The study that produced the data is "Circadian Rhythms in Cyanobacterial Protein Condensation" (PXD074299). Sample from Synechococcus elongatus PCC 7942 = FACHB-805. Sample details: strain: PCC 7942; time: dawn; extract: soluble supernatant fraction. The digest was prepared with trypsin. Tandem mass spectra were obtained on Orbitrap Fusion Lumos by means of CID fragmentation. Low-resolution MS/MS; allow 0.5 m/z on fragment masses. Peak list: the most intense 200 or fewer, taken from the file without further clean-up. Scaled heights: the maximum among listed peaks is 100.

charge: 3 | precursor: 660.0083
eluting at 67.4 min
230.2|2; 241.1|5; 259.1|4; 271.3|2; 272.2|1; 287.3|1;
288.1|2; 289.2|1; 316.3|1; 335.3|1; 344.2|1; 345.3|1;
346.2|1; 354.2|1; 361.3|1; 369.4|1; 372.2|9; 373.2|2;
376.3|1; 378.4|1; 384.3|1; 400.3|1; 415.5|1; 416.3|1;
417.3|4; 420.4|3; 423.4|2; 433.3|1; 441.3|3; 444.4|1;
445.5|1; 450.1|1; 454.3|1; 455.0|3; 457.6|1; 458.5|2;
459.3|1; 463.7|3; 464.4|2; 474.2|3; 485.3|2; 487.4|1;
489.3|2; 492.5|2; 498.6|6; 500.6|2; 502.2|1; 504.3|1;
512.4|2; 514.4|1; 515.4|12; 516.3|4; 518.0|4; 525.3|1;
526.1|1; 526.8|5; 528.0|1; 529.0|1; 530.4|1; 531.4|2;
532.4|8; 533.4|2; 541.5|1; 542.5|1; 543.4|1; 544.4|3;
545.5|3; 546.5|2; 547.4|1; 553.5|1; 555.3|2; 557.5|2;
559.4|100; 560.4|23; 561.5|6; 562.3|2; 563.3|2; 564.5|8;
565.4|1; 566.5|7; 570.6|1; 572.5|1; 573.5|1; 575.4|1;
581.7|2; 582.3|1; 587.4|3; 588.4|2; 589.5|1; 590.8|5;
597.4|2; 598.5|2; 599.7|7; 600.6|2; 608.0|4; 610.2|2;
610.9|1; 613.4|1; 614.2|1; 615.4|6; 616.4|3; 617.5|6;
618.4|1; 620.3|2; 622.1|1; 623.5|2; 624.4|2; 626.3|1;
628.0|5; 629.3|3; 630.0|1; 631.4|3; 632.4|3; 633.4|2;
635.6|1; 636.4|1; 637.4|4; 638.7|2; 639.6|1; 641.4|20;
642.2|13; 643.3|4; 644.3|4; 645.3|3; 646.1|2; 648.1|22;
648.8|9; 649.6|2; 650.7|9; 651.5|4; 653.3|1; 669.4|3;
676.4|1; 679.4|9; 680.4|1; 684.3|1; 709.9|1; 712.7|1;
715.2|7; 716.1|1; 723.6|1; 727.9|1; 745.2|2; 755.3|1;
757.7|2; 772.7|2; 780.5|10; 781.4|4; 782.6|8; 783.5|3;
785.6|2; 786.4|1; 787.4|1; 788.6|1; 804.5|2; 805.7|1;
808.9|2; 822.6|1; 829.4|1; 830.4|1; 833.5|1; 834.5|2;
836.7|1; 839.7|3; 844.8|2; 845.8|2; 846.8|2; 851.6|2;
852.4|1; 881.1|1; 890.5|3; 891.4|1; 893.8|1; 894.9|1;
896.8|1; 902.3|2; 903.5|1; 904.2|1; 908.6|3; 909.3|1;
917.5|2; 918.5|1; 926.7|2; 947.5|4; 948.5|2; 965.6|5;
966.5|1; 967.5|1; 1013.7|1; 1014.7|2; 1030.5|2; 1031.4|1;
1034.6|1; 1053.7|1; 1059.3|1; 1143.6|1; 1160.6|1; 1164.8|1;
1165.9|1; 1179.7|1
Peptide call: [TMT6plex]-LTAPGIGSSGGATFDQNR (near certain, 99%)
Modified residues: a TMT 6/10/11-plex tag on the N-terminus
Molecular formula: C81[13C]4H137N24[15N]O29
Calculated mass: 1977.0119 Da
Precursor mass error: -4.4 ppm
Bond coverage: 10 of 17
Identified fragments: 515.4 is b3, 780.5 is y6, 679.4 is y5, 650.7 is b13^2+, 564.5 is b11^2+, 782.6 is b6, 532.4 is y4, 965.6 is y9, 781.4 is y6 13C, 516.3 is b3 13C, 417.3 is y3, 890.5 is y8-H2O, 839.7 is b7, 669.4 is b5, 783.5 is b6 13C, 851.6 is y7, 271.3 is y2-H2O, 533.4 is y4 13C, 966.5 is y9 13C, 891.4 is y8-H2O 13C, 680.4 is y5 13C, 852.4 is y7 13C